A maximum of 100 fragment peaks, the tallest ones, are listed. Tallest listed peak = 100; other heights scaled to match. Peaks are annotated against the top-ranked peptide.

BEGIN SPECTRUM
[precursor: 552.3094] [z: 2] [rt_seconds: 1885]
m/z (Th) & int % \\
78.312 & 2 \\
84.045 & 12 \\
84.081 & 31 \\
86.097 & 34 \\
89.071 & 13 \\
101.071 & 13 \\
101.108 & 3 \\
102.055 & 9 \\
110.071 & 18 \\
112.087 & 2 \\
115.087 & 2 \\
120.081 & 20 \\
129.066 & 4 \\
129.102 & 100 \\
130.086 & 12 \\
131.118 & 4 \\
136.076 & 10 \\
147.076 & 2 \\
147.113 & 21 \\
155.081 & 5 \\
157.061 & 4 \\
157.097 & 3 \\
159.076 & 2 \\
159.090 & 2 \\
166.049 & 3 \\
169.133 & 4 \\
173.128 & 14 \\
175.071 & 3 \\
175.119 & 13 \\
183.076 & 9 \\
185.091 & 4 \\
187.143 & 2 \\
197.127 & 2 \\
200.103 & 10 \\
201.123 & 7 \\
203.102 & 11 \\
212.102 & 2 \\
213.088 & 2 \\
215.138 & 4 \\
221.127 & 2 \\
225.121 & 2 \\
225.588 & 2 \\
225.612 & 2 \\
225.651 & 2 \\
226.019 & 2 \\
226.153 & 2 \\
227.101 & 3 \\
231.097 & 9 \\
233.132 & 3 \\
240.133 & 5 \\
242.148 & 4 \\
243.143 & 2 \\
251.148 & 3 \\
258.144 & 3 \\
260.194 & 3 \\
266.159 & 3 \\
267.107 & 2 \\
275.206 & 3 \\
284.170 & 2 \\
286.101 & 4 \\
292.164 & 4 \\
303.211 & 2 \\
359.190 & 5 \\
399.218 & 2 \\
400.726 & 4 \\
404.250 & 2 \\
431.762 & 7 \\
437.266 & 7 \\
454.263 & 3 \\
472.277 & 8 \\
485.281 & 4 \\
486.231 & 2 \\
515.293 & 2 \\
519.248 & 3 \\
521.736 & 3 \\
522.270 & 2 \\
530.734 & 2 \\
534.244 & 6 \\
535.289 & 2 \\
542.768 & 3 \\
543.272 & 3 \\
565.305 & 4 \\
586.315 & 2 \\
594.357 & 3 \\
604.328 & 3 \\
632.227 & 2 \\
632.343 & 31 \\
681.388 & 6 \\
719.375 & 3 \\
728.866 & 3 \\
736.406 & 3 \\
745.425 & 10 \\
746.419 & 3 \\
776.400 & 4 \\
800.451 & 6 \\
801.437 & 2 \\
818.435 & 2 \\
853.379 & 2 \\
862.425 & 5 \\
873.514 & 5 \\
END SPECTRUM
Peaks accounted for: 147.113 (y1+); 260.194 (y2+); 404.250 (y4+); 535.289 (y5+); 632.343 (y6+); 745.425 (y7+); 873.514 (y8+); 437.266 (y8++); 231.097 (b2+); 359.190 (b3+); 472.277 (b4+); 129.102 (y1-H2O+); 130.086 (y1-NH3+); 213.088 (b2-H2O+); 454.263 (b4-H2O+); 203.102 (a2+); 240.133 (internal GSI-H2O); 258.144 (internal GSI); 84.045 (imm(E-H2O)); 84.081 (imm(K-NH3)); 86.097 (imm(L/I)); 101.108 (imm(K)); 102.055 (imm(E))
Best candidate: TEKLPMGSIK
Probability: 99%
Competing matches: none
Formula: C48H86N12O15S
Calculated monoisotopic mass: 1102.6056 Da
Precursor error: -1.3 ppm
Cleavages seen: 7 of 9
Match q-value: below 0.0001

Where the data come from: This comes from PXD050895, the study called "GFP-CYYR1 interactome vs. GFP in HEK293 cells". Organism: Homo sapiens. Enzyme: trypsin. Run on Q Exactive HF-X, fragmented with HCD.